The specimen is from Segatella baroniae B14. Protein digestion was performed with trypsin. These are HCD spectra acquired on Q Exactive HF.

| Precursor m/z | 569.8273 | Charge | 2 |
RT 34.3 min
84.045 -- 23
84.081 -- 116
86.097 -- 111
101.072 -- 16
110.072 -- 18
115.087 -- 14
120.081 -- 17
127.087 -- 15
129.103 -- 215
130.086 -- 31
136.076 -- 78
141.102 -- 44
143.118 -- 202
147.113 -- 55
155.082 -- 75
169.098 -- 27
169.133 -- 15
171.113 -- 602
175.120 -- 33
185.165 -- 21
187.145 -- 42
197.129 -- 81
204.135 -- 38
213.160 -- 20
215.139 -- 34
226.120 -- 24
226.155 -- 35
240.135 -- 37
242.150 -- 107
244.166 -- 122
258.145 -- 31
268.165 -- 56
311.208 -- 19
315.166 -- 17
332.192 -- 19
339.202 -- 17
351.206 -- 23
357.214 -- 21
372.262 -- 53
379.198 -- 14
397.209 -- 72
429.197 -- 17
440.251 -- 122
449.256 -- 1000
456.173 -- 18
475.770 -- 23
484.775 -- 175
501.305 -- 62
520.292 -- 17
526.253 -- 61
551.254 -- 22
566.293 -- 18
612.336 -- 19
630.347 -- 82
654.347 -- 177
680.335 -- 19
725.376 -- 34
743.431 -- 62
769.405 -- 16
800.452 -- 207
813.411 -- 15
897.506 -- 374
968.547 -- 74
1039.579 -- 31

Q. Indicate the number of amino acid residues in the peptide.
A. It has 11 residues.

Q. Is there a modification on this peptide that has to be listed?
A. No.

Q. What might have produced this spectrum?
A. VAAPGLEEKPK, 99%

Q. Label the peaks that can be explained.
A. 84.045: immonium E-H2O | 84.081: immonium K-NH3 | 86.097: immonium L/I | 127.087: internal PG-CO | 129.103: y1-H2O | 130.086: y1-NH3 | 141.102: internal AP-CO | 143.118: a2 | 147.113: y1 | 155.082: internal PG | 169.098: internal AP | 171.113: b2 | 226.120: internal APG | 226.155: y2-H2O | 240.135: internal AAP | 242.150: b3 | 244.166: y2 | 258.145: internal EK | 268.165: internal PGL | 311.208: a4 | 339.202: b4 | 372.262: y3 | 397.209: internal PGLE | 429.197: internal GLEE | 440.251: y8-H2O++ | 449.256: y8++ | 475.770: y9-H2O++ | 484.775: y9++ | 501.305: y4 | 520.292: y10++ | 526.253: internal PGLEE | 612.336: y5-H2O | 630.347: y5 | 654.347: internal PGLEEK | 743.431: y6 | 800.452: y7 | 897.506: y8 | 968.547: y9 | 1039.579: y10

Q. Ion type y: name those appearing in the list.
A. y1, y2, y3, y4, y5, y6, y7, y8, y9 and y10.

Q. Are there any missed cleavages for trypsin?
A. Missed sites: 0.

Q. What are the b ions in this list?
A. b2, b3 and b4.

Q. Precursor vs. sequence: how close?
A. Calculated m/z 569.8270 implies an error of +0.6 ppm.